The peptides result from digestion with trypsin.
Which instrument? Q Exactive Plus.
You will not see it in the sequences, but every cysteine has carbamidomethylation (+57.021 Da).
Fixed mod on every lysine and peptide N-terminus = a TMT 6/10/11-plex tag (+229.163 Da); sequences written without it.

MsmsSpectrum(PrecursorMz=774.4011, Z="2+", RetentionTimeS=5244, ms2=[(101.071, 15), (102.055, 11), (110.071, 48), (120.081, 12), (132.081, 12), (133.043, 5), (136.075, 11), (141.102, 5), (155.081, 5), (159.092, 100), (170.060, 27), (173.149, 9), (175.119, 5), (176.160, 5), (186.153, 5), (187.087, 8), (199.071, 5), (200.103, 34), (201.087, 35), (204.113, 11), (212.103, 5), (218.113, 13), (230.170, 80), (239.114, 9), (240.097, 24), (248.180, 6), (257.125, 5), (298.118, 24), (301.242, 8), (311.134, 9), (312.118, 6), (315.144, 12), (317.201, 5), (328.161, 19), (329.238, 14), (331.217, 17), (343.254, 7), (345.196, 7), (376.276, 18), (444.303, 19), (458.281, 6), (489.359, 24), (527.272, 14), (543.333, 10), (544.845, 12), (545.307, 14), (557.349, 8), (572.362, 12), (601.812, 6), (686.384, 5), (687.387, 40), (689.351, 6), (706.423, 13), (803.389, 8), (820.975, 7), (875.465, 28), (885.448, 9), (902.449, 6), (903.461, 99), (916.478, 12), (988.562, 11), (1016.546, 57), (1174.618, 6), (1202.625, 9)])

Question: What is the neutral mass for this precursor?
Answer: Neutral mass = 2 × (m/z − 1.00728) = 1546.788 Da.

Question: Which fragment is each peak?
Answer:
- 218.113: y2+
- 331.217: b1+
- 444.303: b2+
- 572.362: b3+
- 687.387: b4+
- 903.461: b6+
- 1016.546: b7+
- 1202.625: b8+
- 200.103: y2-H2O+
- 201.087: y2-NH3+
- 328.161: y3-H2O+
- 885.448: b6-H2O+
- 875.465: a6+
- 101.071: imm Q
- 102.055: imm E
- 159.092: imm W
- 230.170: tag ion

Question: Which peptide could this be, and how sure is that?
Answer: TIQDSEIWQQA
Confidence: 99%

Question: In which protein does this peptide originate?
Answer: BPI fold containing family A member 2 (BPIFA2, F7DU87), residues 64 to 74 (not unique: other genes encoding it, 1).

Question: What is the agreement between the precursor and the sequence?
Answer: Calculation gives m/z 774.3988, hence an error of +3.0 ppm.